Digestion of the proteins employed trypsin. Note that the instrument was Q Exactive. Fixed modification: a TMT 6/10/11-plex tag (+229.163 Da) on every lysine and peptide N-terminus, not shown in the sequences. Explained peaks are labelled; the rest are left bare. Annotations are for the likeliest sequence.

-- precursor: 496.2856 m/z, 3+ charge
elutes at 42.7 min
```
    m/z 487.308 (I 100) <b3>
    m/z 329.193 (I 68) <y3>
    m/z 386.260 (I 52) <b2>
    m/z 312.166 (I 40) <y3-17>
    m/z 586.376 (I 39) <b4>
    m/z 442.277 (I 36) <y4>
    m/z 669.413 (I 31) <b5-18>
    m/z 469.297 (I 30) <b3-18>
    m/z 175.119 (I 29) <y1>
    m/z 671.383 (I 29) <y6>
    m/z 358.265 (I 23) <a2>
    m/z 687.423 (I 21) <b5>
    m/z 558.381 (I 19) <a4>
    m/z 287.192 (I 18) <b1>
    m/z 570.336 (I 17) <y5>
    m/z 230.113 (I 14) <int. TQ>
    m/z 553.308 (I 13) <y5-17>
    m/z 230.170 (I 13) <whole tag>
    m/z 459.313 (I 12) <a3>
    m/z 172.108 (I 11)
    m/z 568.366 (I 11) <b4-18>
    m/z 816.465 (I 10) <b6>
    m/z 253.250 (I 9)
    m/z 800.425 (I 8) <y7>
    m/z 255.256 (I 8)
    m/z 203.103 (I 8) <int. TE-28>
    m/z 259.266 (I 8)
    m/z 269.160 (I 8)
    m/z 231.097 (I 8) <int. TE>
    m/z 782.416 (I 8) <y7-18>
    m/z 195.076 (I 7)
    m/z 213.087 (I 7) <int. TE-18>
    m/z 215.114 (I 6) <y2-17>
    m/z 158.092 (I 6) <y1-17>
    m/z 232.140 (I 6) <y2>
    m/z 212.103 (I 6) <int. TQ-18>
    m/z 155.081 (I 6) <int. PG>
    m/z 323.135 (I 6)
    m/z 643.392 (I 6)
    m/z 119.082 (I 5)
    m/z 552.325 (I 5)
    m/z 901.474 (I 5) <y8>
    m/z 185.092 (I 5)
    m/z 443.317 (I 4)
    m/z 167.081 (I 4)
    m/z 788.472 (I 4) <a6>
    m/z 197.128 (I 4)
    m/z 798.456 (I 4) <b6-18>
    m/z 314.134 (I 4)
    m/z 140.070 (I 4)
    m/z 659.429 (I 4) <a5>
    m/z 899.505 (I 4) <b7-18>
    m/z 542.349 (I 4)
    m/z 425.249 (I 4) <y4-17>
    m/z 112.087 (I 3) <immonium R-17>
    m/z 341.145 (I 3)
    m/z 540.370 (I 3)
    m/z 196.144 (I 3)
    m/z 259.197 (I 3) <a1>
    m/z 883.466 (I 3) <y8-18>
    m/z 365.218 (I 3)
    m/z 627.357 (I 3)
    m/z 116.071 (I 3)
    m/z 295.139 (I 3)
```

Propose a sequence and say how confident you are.
GVTVTETQLPGR
Chance of being right: 99%
Could also be: n/a

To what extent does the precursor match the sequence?
Theory gives m/z 496.2857; the error is then -0.3 ppm.

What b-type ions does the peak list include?
b1, b2, b3, b4, b5 and b6.